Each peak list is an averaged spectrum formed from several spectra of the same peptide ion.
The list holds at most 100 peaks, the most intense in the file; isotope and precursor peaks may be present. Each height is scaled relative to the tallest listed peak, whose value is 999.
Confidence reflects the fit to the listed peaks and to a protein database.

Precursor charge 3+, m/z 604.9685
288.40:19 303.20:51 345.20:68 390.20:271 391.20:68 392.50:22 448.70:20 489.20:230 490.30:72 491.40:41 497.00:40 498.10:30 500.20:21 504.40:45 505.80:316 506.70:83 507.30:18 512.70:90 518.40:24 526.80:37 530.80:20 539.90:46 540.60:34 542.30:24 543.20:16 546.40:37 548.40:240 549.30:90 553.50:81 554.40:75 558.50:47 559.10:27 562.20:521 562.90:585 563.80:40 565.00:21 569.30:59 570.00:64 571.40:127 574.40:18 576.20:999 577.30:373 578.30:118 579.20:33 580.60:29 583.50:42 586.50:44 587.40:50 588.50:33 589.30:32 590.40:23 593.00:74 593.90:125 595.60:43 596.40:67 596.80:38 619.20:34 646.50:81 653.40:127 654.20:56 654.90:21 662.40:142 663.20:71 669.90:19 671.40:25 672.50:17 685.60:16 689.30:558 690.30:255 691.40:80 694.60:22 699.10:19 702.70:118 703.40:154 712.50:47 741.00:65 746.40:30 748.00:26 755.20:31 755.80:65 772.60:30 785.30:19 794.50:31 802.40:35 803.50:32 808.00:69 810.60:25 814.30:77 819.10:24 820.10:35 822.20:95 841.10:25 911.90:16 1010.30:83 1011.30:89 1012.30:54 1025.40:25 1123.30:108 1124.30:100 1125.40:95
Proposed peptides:
  [+42.0106]-AVVM[+15.9949]DHDANIISVSQR 0.99
Modifications: acetylation on the N-terminus and oxidation on M4
Calculated mass: 1811.8836 Da
Protein: Glycerol kinase (glpK, P0A6F3)
Location: 19-34
Species: Escherichia coli
Fragment assignments: 390.20 (y3), 489.20 (y4), 576.20 (y5), 689.30 (y6), 802.40 (y7), 1011.30 (b9), 505.80 (b9++), 562.90 (b10++), 619.20 (b11++), 755.80 (b14++), 703.40 (b13-H2O++), 391.20 (y3 M+1), 490.30 (y4 M+1), 577.30 (y5 M+1), 690.30 (y6 M+1), 1012.30 (b9 M+1)

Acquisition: In terms of species, the sample is from Escherichia coli. Fragmentation type: CID. The fragment scans are low resolution (about ±0.5 m/z).